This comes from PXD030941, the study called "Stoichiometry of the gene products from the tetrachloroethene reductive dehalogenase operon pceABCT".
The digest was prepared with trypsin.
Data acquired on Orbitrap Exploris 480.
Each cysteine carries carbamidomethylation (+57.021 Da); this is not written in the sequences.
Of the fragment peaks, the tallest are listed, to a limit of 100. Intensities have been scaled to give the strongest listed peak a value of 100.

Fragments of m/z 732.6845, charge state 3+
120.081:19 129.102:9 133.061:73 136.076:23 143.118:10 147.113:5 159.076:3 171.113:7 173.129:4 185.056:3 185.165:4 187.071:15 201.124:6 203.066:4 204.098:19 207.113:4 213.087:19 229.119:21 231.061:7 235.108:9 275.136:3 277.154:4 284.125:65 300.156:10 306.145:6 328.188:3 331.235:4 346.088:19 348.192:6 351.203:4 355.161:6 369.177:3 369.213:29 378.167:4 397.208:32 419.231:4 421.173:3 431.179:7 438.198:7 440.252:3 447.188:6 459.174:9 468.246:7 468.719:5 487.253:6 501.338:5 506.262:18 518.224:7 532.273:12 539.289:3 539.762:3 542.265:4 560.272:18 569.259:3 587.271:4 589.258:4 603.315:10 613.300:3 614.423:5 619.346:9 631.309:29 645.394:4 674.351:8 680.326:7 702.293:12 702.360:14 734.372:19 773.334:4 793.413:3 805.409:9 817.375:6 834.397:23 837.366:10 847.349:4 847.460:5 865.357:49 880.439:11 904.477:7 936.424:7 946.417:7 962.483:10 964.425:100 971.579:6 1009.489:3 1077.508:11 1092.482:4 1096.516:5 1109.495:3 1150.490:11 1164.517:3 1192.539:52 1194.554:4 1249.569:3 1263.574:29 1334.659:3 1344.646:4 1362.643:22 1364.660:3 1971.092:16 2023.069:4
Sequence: DDDIKDYVIDAVPDAIYAAN (0.99)
Modifications: none | Precursor error: +2.1 ppm | Neutral mass: 2195.032 Da | Specificity: one end was not made by the enzyme | Order not fixed by the main ion series: P13-I16
Identified fragments:
133.061 → y1
204.098 → y2
275.136 → y3
438.198 → y4
834.397 → y8
231.061 → b2
346.088 → b3
459.174 → b4
587.271 → b5
702.293 → b6
865.357 → b7
964.425 → b8
1077.508 → b9
1192.539 → b10
1263.574 → b11
1362.643 → b12
187.071 → y2-NH3
421.173 → y4-NH3
817.375 → y8-NH3
569.259 → b5-H2O
847.349 → b7-H2O
946.417 → b8-H2O
203.066 → a2
431.179 → a4
837.366 → a7
936.424 → a8
143.118 → int AV-CO
171.113 → int AV
201.124 → int DI-CO
207.113 → int YA-CO
213.087 → int PD
229.119 → int DI
235.108 → int YA
277.154 → int IY
284.125 → int PDA
300.156 → int IDA
306.145 → int YAA
328.188 → int VID
348.192 → int AIY
378.167 → int DYV
397.208 → int PDAI
419.231 → int AIYA
506.262 → int KDYV
560.272 → int PDAIY
631.309 → int PDAIYA
136.076 → imm Y